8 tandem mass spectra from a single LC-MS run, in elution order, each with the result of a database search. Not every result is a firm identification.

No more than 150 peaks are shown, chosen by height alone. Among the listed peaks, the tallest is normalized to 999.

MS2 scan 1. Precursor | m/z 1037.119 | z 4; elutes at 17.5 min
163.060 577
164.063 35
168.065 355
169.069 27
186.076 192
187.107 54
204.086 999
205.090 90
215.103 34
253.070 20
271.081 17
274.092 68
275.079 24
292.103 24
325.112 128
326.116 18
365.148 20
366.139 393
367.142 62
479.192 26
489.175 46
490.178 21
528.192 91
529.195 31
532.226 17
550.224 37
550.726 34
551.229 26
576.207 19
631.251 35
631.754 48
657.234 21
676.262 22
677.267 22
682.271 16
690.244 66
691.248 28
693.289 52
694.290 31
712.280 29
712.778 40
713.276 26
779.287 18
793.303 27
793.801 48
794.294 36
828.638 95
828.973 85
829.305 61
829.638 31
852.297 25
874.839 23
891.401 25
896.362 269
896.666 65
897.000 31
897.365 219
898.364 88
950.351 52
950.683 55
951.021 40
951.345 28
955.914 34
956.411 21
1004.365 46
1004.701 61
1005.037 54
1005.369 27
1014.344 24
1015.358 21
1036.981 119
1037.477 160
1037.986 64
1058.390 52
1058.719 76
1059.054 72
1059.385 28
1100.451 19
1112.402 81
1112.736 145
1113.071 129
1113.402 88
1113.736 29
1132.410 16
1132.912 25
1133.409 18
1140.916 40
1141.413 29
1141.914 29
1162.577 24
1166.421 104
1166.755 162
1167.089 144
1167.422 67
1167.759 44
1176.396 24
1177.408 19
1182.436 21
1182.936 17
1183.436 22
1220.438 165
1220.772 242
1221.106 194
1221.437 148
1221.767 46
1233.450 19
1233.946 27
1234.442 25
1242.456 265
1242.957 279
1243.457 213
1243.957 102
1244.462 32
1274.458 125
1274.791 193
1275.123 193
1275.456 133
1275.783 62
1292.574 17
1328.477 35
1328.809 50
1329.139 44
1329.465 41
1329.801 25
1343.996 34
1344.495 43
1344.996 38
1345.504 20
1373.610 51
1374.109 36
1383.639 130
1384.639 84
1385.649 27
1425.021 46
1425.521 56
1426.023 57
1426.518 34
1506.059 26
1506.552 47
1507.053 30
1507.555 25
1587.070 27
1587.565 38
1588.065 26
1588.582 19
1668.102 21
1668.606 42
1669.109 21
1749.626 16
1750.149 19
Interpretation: DVEC[+57.0215]GEGHFC[+57.0215]HDNQTC[+57.0215]C[+57.0215]R plus an N-glycan near 1865 Da; its composition is open - fairly high, 90%
Interpreted peaks:
ox HexNAc-2H2O 168.065
ox HexNAc-2H2O M+1 169.069
ox HexNAc-H2O 186.076
a2 187.107
ox HexNAc 204.086
ox HexNAc M+1 205.090
b2 215.103
ox HexHexNAc 366.139
ox HexHexNAc M+1 367.142
ox Hex2HexNAc 528.192
ox Hex2HexNAc M+1 529.195
b6 690.244
b6 M+1 691.248
b13++ 779.287
Y1+++ 828.638
Y1+++ M+1 828.973
Y1+++ M+2 829.305
Y1+++ M+3 829.638
y13-NH3++ 852.297
Y3+++ 950.351
Y3+++ M+1 950.683
Y3+++ M+2 951.021
Y4+++ 1004.365
Y4+++ M+1 1004.701
Y4+++ M+2 1005.037
Y4+++ M+3 1005.369
Y5+++ 1058.390
Y5+++ M+1 1058.719
Y5+++ M+2 1059.054
Y5+++ M+3 1059.385
Y0++ 1140.916
Y0++ M+1 1141.413
Y0++ M+2 1141.914
Y1++ 1242.456
Y1++ M+1 1242.957
Y1++ M+2 1243.457
Y1++ M+3 1243.957
b11 1328.477
Y2++ 1343.996
Y2++ M+1 1344.495
Y2++ M+2 1344.996
Y2++ M+3 1345.504
Y3++ 1425.021
Y3++ M+1 1425.521
Y3++ M+2 1426.023
Y3++ M+3 1426.518
Y4++ 1506.059
Y4++ M+1 1506.552
Y4++ M+2 1507.053
Y4++ M+3 1507.555
Y5++ 1587.070
Y5++ M+1 1587.565
Y5++ M+2 1588.065

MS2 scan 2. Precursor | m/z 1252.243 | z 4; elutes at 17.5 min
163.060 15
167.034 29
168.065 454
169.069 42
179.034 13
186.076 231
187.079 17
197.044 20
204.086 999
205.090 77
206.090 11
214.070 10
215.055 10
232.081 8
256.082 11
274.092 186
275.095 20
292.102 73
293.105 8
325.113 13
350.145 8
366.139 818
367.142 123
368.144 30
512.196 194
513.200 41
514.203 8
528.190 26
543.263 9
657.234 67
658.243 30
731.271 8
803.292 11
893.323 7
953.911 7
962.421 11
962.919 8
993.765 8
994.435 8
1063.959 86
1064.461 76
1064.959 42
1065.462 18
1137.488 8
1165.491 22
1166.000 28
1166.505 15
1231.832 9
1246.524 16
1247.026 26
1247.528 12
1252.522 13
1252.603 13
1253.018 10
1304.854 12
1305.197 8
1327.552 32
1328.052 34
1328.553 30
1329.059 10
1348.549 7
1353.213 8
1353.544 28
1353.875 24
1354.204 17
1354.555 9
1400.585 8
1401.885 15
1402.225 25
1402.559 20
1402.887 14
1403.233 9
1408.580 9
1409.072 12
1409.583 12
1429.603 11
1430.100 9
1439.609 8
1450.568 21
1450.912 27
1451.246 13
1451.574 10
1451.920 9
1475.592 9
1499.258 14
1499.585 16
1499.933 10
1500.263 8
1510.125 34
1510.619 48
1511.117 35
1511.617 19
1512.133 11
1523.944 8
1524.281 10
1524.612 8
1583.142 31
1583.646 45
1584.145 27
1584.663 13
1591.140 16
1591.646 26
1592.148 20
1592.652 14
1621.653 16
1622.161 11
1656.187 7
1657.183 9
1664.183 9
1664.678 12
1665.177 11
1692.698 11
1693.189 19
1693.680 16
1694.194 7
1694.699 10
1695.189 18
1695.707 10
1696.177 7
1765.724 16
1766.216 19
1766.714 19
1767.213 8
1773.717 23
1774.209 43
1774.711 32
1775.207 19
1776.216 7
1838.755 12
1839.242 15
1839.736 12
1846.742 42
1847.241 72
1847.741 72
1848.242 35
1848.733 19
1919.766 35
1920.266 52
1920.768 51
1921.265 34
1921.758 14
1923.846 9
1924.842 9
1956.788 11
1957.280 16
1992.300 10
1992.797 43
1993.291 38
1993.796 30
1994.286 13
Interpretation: no reliable match

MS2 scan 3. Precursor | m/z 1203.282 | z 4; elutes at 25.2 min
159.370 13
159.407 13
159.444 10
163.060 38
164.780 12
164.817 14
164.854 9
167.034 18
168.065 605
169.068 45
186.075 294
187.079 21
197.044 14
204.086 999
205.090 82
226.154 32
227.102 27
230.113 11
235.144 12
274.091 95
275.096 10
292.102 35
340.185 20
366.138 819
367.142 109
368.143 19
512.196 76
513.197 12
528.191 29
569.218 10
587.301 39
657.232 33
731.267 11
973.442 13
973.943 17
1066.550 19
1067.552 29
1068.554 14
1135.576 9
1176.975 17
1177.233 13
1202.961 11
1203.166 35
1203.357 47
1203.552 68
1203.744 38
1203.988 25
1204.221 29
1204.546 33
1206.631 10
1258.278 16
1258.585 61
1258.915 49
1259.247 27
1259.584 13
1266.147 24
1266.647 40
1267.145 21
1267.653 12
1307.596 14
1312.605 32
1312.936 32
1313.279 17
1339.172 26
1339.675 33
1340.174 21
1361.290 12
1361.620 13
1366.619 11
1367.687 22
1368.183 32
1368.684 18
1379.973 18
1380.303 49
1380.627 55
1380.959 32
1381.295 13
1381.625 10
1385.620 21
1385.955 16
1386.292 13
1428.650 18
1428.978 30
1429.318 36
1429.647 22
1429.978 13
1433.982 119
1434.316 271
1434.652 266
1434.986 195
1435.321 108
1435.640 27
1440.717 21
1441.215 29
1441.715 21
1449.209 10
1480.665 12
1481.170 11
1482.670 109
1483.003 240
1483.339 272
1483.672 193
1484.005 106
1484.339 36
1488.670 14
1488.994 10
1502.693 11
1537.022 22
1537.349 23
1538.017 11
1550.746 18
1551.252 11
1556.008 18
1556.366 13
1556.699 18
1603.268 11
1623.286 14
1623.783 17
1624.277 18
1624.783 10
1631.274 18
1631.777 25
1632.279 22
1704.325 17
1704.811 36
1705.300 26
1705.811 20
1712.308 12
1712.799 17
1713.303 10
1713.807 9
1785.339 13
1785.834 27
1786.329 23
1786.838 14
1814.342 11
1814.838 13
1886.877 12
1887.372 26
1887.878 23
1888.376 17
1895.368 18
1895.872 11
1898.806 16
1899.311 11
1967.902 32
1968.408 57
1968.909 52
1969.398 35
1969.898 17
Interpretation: no peptide assigned

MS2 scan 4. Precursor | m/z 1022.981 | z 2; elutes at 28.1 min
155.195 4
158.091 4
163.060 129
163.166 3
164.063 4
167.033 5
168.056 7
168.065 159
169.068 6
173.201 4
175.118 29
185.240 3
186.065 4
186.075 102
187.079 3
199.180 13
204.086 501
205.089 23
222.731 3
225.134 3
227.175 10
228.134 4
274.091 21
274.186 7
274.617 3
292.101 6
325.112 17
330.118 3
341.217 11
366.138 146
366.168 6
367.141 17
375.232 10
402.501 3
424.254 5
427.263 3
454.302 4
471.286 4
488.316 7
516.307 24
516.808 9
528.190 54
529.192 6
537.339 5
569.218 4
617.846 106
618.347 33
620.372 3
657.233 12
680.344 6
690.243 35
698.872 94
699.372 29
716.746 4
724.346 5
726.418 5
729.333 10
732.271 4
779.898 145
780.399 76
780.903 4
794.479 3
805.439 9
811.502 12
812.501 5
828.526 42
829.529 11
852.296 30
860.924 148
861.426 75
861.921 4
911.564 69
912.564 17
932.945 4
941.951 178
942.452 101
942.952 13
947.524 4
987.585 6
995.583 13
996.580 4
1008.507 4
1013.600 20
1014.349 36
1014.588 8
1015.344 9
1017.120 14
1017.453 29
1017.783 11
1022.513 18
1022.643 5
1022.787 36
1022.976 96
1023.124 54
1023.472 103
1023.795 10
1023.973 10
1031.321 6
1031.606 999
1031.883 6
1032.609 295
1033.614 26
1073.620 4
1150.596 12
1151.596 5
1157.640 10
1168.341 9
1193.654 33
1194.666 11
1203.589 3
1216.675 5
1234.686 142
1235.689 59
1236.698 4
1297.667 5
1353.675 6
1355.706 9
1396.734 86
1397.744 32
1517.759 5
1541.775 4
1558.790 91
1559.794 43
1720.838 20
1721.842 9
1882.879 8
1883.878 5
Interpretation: LLN[+1216.4229]LTVR - fairly high, 90%
Interpreted peaks:
ox HexNAc-2H2O 168.065
ox HexNAc-2H2O M+1 169.068
y1 175.118
ox HexNAc-H2O 186.075
ox HexNAc-H2O M+1 187.079
a2 199.180
ox HexNAc 204.086
ox HexNAc M+1 205.089
b2 227.175
int. LN 228.134
b3 341.217
ox HexHexNAc 366.138
ox HexHexNAc M+1 367.141
Y1++ 516.307
Y1++ M+1 516.808
ox Hex2HexNAc 528.190
ox Hex2HexNAc M+1 529.192
Y2++ 617.846
Y2++ M+1 618.347
Y3++ 698.872
Y3++ M+1 699.372
Y4++ 779.898
Y4++ M+1 780.399
Y4++ M+2 780.903
Y0 828.526
Y0 M+1 829.529
Y5++ 860.924
Y5++ M+1 861.426
Y5++ M+2 861.921
precursor++ 1022.976
precursor++ M+1 1023.472
precursor++ M+2 1023.973
Y1 1031.606
Y1 M+1 1032.609
Y1 M+2 1033.614
Y2 1234.686
Y2 M+1 1235.689
Y2 M+2 1236.698
Y3 1396.734
Y3 M+1 1397.744
Y4 1558.790
Y4 M+1 1559.794
Y5 1720.838
Y5 M+1 1721.842

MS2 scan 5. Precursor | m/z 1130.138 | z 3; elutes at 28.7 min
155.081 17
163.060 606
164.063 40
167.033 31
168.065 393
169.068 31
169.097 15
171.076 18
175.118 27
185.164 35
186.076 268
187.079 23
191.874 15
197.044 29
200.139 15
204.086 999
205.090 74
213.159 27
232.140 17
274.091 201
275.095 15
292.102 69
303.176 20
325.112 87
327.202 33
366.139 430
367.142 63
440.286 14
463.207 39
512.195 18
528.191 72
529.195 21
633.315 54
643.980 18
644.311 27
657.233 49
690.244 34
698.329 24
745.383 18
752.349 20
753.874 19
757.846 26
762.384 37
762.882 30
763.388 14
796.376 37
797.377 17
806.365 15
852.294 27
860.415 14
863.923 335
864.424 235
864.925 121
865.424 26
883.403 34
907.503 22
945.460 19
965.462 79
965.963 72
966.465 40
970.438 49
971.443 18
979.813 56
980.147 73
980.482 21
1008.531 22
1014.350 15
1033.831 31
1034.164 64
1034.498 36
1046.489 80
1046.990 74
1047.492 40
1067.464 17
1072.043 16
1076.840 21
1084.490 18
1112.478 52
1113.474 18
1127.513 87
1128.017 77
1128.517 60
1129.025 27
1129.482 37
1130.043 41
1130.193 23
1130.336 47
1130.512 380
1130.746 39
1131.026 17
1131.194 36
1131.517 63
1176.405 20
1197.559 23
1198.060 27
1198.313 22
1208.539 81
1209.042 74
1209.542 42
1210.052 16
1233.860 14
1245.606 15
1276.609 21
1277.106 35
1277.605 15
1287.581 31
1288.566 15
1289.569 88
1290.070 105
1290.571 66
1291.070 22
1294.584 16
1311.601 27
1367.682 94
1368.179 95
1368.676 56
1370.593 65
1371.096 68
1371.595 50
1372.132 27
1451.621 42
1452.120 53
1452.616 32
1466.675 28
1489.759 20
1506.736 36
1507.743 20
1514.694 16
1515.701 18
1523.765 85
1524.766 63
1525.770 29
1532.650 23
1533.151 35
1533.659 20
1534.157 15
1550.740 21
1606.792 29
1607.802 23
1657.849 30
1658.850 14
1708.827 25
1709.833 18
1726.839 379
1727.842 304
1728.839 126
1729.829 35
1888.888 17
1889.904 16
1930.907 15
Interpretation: LVNLNSSYGLC[+57.0215]AGR with an N-glycan of about 1865 Da, composition not settled - fairly high, 90%
Interpreted peaks:
ox HexNAc-2H2O 168.065
ox HexNAc-2H2O M+1 169.068
y1 175.118
a2 185.164
ox HexNAc-H2O 186.076
ox HexNAc-H2O M+1 187.079
ox HexNAc 204.086
ox HexNAc M+1 205.090
b2 213.159
y2 232.140
y3 303.176
b3 327.202
ox HexHexNAc 366.139
ox HexHexNAc M+1 367.142
b4 440.286
y4 463.207
ox Hex2HexNAc 528.191
ox Hex2HexNAc M+1 529.195
y6 633.315
Y2+++ 643.980
Y2+++ M+1 644.311
Y0++ 762.384
Y0++ M+1 762.882
Y0++ M+2 763.388
y7 796.376
y7 M+1 797.377
Y1++ 863.923
Y1++ M+1 864.424
Y1++ M+2 864.925
Y1++ M+3 865.424
y8 883.403
Y2++ 965.462
Y2++ M+1 965.963
Y2++ M+2 966.465
y9 970.438
y9 M+1 971.443
Y3++ 1046.489
Y3++ M+1 1046.990
Y3++ M+2 1047.492
y10-NH3 1067.464
y10 1084.490
Y4++ 1127.513
Y4++ M+1 1128.017
Y4++ M+2 1128.517
Y4++ M+3 1129.025
y11 1197.559
Y5++ 1208.539
Y5++ M+1 1209.042
Y5++ M+2 1209.542
Y5++ M+3 1210.052
y12-NH3 1294.584
y12 1311.601
Y0 1523.765
Y0 M+1 1524.766
Y0 M+2 1525.770
Y1 1726.839
Y1 M+1 1727.842
Y1 M+2 1728.839
Y1 M+3 1729.829

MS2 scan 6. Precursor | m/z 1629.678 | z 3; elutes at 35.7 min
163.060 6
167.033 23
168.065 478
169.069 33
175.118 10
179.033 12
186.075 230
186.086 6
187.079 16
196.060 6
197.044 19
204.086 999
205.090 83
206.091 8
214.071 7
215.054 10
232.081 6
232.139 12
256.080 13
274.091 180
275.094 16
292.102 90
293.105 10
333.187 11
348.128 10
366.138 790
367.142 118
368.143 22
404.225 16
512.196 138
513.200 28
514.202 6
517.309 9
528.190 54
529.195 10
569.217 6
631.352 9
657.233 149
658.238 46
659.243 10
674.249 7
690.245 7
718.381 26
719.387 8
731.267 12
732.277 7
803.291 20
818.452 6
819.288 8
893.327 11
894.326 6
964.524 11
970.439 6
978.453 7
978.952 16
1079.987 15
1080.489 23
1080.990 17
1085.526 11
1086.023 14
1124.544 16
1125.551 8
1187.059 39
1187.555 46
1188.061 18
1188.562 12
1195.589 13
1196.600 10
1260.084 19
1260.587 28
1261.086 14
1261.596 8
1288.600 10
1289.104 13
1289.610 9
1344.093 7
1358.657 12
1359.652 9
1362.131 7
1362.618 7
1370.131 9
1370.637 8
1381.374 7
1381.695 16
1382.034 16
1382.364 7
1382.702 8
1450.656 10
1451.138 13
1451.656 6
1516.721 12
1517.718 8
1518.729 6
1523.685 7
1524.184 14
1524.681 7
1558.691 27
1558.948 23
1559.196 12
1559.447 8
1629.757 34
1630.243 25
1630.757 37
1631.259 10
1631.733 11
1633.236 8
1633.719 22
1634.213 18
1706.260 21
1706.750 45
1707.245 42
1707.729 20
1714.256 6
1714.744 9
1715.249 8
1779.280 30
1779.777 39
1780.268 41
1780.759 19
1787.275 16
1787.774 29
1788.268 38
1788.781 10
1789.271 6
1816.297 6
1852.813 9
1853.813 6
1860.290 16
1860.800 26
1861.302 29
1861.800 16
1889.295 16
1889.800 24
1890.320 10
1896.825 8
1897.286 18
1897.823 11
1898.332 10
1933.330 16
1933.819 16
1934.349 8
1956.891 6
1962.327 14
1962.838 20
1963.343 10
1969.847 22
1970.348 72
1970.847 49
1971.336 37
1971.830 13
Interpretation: ITPNNN[+2715.9626]GTYAC[+57.0215]FVSNLATGR picked at isotope +1 - fairly high, 90%
Interpreted peaks:
ox HexNAc-2H2O 168.065
ox HexNAc-2H2O M+1 169.069
y1 175.118
ox HexNAc-H2O 186.075
ox HexNAc-H2O M+1 187.079
ox HexNAc 204.086
ox HexNAc M+1 205.090
ox HexNAc M+2 206.091
y2 232.139
ox NeuAc-H2O 274.091
ox NeuAc-H2O M+1 275.094
ox NeuAc 292.102
ox NeuAc M+1 293.105
y3 333.187
ox HexHexNAc 366.138
ox HexHexNAc M+1 367.142
ox HexHexNAc M+2 368.143
y4 404.225
ox HexHexNAcFuc 512.196
ox HexHexNAcFuc M+1 513.200
ox HexHexNAcFuc M+2 514.202
ox Hex2HexNAc 528.190
ox Hex2HexNAc M+1 529.195
ox HexHexNAcNeuAc 657.233
ox HexHexNAcNeuAc M+1 658.238
ox HexHexNAcNeuAc M+2 659.243
y7 718.381
y7 M+1 719.387
y9 964.524
Y0++ 1085.526
Y0++ M+1 1086.023
y10 1124.544
y10 M+1 1125.551
Y1++ 1187.059
Y1++ M+1 1187.555
Y1++ M+2 1188.061
Y1++ M+3 1188.562
y11 1195.589
y11 M+1 1196.600
Y1+Fuc++ 1260.084
Y1+Fuc++ M+1 1260.587
Y1+Fuc++ M+2 1261.086
Y1+Fuc++ M+3 1261.596
Y2++ 1288.600
Y2++ M+1 1289.104
Y2++ M+2 1289.610
y12 1358.657
y12 M+1 1359.652
Y4++ 1450.656
y14 1516.721
y14 M+1 1517.718
y14 M+2 1518.729

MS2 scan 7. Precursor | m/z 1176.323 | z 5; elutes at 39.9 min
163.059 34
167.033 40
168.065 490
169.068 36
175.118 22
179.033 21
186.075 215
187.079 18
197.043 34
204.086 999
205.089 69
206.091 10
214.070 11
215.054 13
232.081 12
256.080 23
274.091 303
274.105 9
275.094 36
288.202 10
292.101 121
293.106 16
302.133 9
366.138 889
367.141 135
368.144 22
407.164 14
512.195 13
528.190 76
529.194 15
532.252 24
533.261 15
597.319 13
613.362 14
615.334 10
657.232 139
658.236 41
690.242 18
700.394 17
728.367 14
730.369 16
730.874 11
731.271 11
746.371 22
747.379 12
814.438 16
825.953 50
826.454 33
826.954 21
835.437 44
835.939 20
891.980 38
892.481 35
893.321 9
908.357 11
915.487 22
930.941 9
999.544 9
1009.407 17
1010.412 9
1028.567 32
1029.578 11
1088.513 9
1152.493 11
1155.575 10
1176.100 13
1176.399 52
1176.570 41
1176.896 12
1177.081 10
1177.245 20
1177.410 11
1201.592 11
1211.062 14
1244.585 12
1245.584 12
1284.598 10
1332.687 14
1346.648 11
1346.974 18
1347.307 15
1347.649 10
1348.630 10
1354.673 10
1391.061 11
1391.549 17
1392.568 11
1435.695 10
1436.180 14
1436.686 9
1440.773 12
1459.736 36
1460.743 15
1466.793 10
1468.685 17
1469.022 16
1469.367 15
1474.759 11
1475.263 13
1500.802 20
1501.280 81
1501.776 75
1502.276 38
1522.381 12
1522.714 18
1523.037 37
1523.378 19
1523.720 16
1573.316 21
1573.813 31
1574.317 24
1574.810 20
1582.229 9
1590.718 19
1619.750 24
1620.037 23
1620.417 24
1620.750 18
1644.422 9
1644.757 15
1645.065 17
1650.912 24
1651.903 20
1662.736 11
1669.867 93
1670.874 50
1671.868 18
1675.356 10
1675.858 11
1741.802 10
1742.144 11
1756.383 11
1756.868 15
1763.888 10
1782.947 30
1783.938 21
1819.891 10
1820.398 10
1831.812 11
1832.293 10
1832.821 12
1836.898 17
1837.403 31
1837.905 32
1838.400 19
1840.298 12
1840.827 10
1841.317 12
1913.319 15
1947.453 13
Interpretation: no peptide assigned

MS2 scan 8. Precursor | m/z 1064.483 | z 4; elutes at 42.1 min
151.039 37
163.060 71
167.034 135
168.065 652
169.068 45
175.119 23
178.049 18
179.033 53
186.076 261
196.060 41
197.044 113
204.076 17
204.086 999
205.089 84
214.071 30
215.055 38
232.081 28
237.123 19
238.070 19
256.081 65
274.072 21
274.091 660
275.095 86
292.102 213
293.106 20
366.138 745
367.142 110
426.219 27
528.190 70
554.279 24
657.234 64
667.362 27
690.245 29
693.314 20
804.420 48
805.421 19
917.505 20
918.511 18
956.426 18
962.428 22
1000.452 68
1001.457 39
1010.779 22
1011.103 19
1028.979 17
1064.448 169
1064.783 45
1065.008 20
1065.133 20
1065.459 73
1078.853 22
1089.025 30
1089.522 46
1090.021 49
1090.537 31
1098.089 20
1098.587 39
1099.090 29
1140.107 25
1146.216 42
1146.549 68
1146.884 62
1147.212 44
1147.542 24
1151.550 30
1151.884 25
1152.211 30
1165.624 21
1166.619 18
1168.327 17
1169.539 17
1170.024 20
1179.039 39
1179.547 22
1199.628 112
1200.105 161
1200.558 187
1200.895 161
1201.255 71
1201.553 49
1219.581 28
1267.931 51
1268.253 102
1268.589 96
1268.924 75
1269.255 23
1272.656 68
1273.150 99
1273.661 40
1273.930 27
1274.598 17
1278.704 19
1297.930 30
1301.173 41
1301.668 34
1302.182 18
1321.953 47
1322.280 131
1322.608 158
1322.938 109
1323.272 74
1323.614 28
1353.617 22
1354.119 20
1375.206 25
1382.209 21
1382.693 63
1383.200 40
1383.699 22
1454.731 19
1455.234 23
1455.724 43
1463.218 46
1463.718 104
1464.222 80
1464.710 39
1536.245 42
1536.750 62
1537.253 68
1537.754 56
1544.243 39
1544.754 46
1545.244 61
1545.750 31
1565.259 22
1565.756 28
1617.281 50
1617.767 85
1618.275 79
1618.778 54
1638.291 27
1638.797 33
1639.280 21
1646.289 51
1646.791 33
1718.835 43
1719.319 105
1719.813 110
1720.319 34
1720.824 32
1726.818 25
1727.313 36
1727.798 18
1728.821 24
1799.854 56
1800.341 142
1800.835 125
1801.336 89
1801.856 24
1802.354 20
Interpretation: LGSFEGLVN[+2059.7349]LTFIHLQHNR - fairly high, 90%
Interpreted peaks:
ox HexNAc-2H2O 168.065
ox HexNAc-2H2O M+1 169.068
y1 175.119
ox HexNAc-H2O 186.076
ox HexNAc 204.086
ox HexNAc M+1 205.089
ox NeuAc-H2O 274.091
ox NeuAc-H2O M+1 275.095
ox NeuAc 292.102
ox NeuAc M+1 293.106
ox HexHexNAc 366.138
ox HexHexNAc M+1 367.142
y3 426.219
ox Hex2HexNAc 528.190
y4 554.279
ox HexHexNAcNeuAc 657.234
y5 667.362
y6 804.420
y6 M+1 805.421
y7 917.505
y7 M+1 918.511
Y0++ 1098.089
Y0++ M+1 1098.587
Y0++ M+2 1099.090
y9 1165.624
y9 M+1 1166.619
Y1++ 1199.628
Y1+Fuc++ 1272.656
Y1+Fuc++ M+1 1273.150
Y1+Fuc++ M+2 1273.661
y10 1278.704
Y2++ 1301.173
Y2++ M+1 1301.668
Y4++ 1463.218
Y4++ M+1 1463.718
Y4++ M+2 1464.222
Y5++ 1544.243
Y5++ M+1 1544.754
Y5++ M+2 1545.244
Y5++ M+3 1545.750

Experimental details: Digestion enzyme: trypsin. Fragmentation = HCD.